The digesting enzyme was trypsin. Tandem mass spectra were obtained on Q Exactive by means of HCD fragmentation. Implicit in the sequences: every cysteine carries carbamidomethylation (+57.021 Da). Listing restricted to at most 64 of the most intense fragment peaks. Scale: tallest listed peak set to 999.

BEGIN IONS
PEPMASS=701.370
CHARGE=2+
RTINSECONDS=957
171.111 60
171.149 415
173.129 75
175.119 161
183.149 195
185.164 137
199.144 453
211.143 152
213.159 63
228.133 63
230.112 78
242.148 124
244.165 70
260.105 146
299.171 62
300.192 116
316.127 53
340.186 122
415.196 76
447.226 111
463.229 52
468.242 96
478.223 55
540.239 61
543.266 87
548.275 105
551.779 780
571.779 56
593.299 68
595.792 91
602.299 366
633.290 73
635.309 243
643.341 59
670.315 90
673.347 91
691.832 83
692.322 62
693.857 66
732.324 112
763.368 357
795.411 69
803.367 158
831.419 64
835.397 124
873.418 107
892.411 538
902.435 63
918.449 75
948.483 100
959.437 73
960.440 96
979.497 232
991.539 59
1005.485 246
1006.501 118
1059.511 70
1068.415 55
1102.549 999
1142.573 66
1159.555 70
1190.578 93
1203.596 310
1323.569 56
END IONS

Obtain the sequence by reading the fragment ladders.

The neutral mass calculated from the precursor m/z 701.370 and charge 2+ is 1400.725 Da.

y series, C-terminal residue first, counted from water plus a proton (19.018):
y1 175.119: +156.101 = R
y? 447.226: +272.107 = an open gap
y? 548.275: +101.049 = T
y? 635.309: +87.034 = S
y? 763.368: +128.059 = Q
y? 892.411: +129.043 = E
y? 1005.485: +113.074 = L/I
y? 1102.549: +97.064 = P
y? 1203.596: +101.047 = T
How far from the last y ion to MH+? 198.14 = possibly V + V

With a proton (1.007) as the starting point, the b ladder from the N-terminus reads:
b2 199.144: +198.137 = possibly V + V
b3 300.192: +101.048 = T

Sequence with mass gaps: {198.137}TPLEQST{272.107}R. Leu and Ile weigh the same, so both are written L.

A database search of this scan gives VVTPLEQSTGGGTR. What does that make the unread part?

The gap of 198.137 is VV, calculated 198.137.
The gap of 272.107 is GGGT, calculated 272.112.
Whole peptide: calculated 1400.726 Da, measured 1400.725.

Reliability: 99%
Matched peaks: 171.149 -> a2+, 175.119 -> y1+, 183.149 -> PL-CO internal, 199.144 -> b2+, 211.143 -> PL internal, 300.192 -> b3+, 340.186 -> PLE internal, 447.226 -> y5+, 468.242 -> PLEQ internal, 543.266 -> y11-NH3++, 548.275 -> y6+, 551.779 -> y11++, 593.299 -> y12-H2O++, 602.299 -> y12++, 635.309 -> y7+, 763.368 -> y8+, 892.411 -> y9+, 1005.485 -> y10+, 1102.549 -> y11+, 1203.596 -> y12+